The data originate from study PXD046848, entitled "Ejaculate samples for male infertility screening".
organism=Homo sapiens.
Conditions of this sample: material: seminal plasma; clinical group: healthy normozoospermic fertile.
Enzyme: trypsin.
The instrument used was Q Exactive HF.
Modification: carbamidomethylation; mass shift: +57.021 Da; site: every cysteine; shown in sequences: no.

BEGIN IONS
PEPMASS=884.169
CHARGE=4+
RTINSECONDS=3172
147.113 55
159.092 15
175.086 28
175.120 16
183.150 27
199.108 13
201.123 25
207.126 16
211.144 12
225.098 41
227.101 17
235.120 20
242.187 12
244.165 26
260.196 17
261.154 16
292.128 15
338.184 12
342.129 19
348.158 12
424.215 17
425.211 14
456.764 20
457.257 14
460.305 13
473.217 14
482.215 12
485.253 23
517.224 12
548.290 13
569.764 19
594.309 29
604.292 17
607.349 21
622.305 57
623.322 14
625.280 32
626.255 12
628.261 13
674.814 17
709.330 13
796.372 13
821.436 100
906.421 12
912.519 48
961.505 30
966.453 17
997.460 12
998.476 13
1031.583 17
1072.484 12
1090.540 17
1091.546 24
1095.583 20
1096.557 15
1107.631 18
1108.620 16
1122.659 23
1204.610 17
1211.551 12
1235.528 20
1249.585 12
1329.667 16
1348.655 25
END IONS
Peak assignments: no assignments
Likeliest peptide: none found